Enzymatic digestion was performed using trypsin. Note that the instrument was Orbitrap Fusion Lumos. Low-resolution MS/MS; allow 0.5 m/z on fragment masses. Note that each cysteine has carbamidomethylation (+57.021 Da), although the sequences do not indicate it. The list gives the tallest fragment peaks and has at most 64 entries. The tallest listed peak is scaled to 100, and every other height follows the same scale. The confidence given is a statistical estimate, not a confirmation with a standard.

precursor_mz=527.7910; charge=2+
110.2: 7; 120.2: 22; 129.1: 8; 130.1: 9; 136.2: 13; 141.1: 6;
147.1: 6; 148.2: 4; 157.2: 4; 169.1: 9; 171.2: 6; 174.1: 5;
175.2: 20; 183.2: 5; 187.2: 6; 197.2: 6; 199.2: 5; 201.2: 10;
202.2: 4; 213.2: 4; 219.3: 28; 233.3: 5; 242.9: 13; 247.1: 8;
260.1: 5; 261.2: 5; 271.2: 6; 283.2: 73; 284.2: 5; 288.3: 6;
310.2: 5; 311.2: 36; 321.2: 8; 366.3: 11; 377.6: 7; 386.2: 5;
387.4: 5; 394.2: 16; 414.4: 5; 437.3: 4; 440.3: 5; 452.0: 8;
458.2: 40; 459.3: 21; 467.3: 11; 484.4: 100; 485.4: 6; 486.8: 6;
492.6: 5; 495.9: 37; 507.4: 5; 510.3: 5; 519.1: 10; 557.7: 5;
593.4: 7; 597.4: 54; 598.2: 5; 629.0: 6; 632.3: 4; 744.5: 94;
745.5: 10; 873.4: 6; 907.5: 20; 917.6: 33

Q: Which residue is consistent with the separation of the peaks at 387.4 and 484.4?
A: Spacing 97.0 -> proline (P), residue mass 97.1.

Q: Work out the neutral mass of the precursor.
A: The m/z less the proton mass (1.00728), all multiplied by 2, is 1053.567 Da.

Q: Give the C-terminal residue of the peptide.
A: Arginine, i.e. R.

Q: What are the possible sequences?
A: M(ox)YFLPVIR (near certain)

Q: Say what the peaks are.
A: 136.2 Y immonium; 157.2 y1-H2O; 175.2 y1; 242.9 y4 2+; 271.2 y2-NH3; 283.2 a2; 288.3 y2; 311.2 b2; 387.4 y3; 440.3 b3-H2O; 458.2 b3; 467.3 y4-NH3; 484.4 y4; 485.4 y4 13C; 519.1 p-H2O 2+; 597.4 y5; 744.5 y6; 745.5 y6 13C; 907.5 y7

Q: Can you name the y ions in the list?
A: y1, y2, y3, y4, y5, y6 and y7.

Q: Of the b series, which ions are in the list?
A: b2 and b3.

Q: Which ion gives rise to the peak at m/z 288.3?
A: The peak at m/z 288.3 is assigned to y2, which represents the last 2 residues (IR), charge 1+.